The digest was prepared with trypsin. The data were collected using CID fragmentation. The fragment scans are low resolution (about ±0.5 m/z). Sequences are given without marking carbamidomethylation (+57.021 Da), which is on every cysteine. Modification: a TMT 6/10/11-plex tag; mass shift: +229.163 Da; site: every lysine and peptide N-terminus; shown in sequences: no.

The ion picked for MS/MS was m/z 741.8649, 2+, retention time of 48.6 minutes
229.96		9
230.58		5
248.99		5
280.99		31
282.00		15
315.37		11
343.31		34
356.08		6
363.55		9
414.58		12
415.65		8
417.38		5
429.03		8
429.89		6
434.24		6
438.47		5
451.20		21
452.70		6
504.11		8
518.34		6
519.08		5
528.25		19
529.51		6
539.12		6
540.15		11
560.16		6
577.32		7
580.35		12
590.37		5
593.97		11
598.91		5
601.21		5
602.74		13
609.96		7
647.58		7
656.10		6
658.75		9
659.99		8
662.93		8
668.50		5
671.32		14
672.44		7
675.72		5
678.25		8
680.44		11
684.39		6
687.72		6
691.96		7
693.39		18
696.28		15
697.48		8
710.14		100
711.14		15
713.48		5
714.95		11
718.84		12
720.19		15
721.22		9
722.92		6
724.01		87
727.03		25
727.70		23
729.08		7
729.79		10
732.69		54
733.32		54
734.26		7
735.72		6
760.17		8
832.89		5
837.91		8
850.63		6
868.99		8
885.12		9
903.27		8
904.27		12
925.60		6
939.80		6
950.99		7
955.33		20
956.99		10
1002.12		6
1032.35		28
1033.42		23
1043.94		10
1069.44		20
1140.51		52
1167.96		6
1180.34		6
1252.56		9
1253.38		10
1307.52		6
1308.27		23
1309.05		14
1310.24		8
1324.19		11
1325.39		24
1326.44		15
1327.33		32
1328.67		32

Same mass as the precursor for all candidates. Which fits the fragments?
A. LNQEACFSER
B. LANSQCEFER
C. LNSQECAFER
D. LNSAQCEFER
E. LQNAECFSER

B fits best.

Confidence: very strong
Fragment assignments:
y3	451.20
y4	580.35
y7	955.33
y8	1069.44
y9	1140.51
b1	343.31
b3	528.25
b6	903.27
b7	1032.35
y3-NH3	434.24
a1	315.37
parent-H2O 2+	732.69